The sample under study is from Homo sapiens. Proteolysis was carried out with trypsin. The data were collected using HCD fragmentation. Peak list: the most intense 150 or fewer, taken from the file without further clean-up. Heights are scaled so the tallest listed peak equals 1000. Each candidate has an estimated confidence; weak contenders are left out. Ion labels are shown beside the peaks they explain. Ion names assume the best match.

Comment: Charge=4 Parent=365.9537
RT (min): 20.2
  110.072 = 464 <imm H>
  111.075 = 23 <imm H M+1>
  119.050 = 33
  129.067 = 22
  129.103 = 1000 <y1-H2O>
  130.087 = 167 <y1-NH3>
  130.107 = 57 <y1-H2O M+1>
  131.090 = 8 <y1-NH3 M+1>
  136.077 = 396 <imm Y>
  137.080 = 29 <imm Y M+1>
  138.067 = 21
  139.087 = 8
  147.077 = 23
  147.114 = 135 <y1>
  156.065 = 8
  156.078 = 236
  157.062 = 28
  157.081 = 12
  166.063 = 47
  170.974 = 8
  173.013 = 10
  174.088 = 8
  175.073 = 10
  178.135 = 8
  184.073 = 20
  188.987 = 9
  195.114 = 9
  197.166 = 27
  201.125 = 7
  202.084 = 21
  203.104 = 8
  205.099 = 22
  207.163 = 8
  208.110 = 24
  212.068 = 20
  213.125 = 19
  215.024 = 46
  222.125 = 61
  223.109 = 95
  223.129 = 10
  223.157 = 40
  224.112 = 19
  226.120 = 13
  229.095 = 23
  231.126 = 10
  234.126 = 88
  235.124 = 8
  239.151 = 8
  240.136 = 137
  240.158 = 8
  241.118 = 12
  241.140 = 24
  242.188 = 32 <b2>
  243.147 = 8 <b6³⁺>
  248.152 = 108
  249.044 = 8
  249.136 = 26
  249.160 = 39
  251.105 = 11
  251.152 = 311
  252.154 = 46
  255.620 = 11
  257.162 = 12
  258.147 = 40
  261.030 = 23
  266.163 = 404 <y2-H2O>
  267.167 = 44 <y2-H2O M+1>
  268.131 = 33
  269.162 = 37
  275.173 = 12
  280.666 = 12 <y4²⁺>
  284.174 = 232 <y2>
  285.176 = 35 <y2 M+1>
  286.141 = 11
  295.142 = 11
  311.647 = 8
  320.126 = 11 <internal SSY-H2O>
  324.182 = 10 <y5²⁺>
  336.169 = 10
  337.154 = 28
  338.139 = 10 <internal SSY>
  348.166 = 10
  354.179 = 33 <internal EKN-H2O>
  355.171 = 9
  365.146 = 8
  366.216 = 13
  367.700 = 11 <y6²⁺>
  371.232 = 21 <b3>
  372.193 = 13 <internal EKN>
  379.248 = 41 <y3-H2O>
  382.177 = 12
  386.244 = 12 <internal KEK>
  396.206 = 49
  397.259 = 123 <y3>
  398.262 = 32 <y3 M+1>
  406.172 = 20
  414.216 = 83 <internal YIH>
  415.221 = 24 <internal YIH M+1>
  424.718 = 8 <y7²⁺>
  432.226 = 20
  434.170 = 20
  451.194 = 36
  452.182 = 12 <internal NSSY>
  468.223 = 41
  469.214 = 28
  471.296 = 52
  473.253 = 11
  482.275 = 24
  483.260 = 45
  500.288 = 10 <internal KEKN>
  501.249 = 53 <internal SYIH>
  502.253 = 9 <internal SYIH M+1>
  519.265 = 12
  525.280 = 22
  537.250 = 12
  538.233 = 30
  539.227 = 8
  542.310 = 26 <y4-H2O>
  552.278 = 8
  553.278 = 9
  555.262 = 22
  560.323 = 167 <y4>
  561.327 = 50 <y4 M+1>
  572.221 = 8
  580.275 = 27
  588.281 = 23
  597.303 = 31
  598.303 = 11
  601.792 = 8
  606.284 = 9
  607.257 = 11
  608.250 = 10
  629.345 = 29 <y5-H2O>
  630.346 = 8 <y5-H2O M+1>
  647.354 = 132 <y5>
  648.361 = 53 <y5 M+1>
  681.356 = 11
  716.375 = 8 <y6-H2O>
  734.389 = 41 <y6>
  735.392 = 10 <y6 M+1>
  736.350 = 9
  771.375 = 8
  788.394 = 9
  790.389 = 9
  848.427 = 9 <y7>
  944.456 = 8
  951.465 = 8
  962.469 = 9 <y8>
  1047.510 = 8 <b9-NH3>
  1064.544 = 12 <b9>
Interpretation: IKEKNNSSYIHK
Confidence: 99%
Runners-up: none close
Monoisotopic mass: 1459.7783 Da
Precursor mass error: +5.0 ppm
Matched intensity: 60%
Cleavages seen: 10 of 11
From protein: tRNA wybutosine-synthesizing protein 3 homolog (TYW3, Q6IPR3)
Residues: 208-219
Neutral mass: 1459.786 Da